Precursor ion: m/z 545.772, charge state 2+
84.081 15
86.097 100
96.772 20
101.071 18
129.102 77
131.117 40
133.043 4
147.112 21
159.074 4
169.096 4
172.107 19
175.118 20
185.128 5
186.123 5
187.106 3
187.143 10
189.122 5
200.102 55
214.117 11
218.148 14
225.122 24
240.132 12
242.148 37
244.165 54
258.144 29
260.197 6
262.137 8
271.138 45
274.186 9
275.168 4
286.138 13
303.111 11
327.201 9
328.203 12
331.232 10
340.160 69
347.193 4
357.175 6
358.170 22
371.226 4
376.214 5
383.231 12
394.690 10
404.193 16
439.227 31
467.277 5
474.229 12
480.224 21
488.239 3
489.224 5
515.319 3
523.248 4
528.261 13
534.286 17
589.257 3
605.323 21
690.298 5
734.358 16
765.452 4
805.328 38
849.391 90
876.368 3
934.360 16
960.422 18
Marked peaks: 84.081 = imm K-17, 86.097 = imm L/I, 101.071 = imm Q, 129.102 = y1-18, 147.112 = y1, 225.122 = b2-17, 242.148 = b2, 258.144 = y2-17, 275.168 = y2, 357.175 = b3, 376.214 = y3, 480.224 = y9-18^2, 489.224 = y9^2, 534.286 = y5, 605.323 = y6, 734.358 = y7, 849.391 = y8, 960.422 = y9-17
Best match: LQDEAGTTQK
Probability correct: 99%
Mods: none | Matched intensity: 43% | Bond coverage: 8 of 9 | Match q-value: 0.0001 | Residues whose order the peaks leave open: G6-T7

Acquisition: Experimental condition: organism: Synechococcus; treatment: cyanophage infection. The peptides result from digestion with trypsin. Run on Q Exactive, fragmented with HCD.